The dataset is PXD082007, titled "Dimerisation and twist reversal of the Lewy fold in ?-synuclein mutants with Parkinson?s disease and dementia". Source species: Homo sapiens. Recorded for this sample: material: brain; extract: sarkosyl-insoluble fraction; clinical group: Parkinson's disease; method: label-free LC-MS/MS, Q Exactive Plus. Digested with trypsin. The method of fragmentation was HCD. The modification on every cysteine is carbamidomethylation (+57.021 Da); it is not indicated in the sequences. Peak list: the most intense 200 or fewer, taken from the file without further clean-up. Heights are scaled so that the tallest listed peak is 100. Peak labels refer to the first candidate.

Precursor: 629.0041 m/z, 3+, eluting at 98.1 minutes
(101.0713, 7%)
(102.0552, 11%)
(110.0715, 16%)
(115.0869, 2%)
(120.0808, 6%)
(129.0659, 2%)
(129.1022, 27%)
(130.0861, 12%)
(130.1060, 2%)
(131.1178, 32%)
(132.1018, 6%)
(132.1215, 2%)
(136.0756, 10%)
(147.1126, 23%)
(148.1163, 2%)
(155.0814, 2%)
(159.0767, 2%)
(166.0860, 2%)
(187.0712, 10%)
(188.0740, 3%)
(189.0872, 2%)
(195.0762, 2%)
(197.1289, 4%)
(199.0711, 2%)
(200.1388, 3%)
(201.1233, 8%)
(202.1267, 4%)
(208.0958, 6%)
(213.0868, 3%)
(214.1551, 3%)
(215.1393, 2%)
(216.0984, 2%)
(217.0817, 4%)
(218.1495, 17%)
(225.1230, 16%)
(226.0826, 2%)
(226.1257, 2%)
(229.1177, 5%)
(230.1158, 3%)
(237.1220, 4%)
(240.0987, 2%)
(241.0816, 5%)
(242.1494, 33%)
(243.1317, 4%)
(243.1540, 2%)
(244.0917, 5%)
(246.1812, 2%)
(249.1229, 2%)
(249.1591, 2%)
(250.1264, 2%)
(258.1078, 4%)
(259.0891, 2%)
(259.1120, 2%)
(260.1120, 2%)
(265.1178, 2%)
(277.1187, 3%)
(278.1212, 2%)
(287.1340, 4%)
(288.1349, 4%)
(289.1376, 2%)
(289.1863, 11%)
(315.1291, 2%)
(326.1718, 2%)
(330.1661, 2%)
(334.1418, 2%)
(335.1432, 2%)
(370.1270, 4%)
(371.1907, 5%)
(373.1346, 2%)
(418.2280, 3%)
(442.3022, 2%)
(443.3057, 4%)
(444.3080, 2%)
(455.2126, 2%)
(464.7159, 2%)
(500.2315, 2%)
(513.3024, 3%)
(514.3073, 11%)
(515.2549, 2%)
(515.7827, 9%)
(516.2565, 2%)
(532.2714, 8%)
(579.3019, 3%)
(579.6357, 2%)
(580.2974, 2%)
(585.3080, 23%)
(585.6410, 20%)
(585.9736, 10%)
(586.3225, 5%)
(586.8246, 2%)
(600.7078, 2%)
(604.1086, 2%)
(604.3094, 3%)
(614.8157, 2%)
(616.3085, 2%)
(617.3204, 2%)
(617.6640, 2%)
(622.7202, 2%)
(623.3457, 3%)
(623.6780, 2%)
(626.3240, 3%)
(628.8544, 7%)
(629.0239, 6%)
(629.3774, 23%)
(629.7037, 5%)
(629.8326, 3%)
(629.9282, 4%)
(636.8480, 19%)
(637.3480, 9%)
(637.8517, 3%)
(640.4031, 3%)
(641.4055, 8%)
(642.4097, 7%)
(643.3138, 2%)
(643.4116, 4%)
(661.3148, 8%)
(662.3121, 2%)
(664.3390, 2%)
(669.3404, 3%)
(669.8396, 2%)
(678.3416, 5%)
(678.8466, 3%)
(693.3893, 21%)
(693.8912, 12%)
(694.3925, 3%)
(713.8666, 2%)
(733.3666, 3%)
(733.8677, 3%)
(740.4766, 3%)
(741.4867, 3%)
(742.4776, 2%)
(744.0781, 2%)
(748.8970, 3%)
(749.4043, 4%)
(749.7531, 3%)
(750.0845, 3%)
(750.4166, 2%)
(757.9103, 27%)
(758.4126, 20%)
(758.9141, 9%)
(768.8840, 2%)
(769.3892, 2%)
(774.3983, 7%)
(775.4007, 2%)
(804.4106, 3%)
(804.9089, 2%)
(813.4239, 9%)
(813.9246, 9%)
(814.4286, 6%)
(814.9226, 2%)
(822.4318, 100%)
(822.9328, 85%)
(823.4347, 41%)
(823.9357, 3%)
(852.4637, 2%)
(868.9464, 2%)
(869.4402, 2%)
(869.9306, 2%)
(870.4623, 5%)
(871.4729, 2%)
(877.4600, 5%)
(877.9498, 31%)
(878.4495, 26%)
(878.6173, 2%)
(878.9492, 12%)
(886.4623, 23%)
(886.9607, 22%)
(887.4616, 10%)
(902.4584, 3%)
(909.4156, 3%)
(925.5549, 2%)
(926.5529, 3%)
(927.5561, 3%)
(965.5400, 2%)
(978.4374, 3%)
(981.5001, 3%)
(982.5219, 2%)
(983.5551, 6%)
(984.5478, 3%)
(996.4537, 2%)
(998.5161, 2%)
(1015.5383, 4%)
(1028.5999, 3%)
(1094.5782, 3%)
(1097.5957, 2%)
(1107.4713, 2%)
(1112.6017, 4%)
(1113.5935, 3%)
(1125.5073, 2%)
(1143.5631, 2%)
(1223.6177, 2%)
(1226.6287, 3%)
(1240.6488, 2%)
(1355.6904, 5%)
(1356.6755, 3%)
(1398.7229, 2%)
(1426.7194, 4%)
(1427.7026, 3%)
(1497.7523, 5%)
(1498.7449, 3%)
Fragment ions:
  147.1126 y1
  218.1495 y2
  289.1863 y3
  418.2280 y4
  532.2714 y5
  661.3148 y6
  774.3983 y7
  902.4584 y8
  1015.5383 y9
  586.3225 y10(2+)
  636.8480 y11(2+)
  693.3893 y12(2+)
  757.9103 y13(2+)
  822.4318 y14(2+)
  886.4623 y15(2+)
  242.1494 b2
  371.1907 b3
  500.2315 b4
  870.4623 b7
  983.5551 b8
  129.1022 y1-18
  130.0861 y1-17
  200.1388 y2-18
  201.1233 y2-17
  998.5161 y9-17
  749.4043 y13-17(2+)
  813.4239 y14-18(2+)
  877.4600 y15-18(2+)
  877.9498 y15-17(2+)
  225.1230 b2-17
  852.4637 b7-18
  965.5400 b8-18
  1094.5782 b9-17
  214.1551 a2
  197.1289 internal LT-18
  215.1393 internal LT
  216.0984 internal EN-28
  226.0826 internal EN-18
  240.0987 internal QE-18
  243.1317 internal EL
  244.0917 internal EN
  258.1078 internal QE
  315.1291 internal NEA
  373.1346 internal ENE
  101.0713 imm. Q
  102.0552 imm. E
  130.1060 y1-18+i
  148.1163 y1+i
  226.1257 b2-17+i
  243.1540 b2+i
  259.1120 internal QE+i
  586.8246 y10(2+)+i
  637.3480 y11(2+)+i
  637.8517 y11(2+)+2i
  662.3121 y6+i
  693.8912 y12(2+)+i
  694.3925 y12(2+)+2i
  758.4126 y13(2+)+i
  758.9141 y13(2+)+2i
  775.4007 y7+i
  813.9246 y14-18(2+)+i
  814.4286 y14-18(2+)+2i
  822.9328 y14(2+)+i
  823.4347 y14(2+)+2i
  823.9357 y14(2+)+3i
  871.4729 b7+i
  878.4495 y15-17(2+)+i
  878.9492 y15-17(2+)+2i
  886.9607 y15(2+)+i
  887.4616 y15(2+)+2i
Top candidate: IQEELTRLQIENEAAK [very strong]
Formula: C80H137N23O29; Mass error: -2.5 ppm; Share of listed intensity explained: 61%; Backbone bonds with an ion: 15 of 15; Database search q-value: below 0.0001; Protein: Kinesin heavy chain isoform 5C (KIF5C, O60282); Organism: Homo sapiens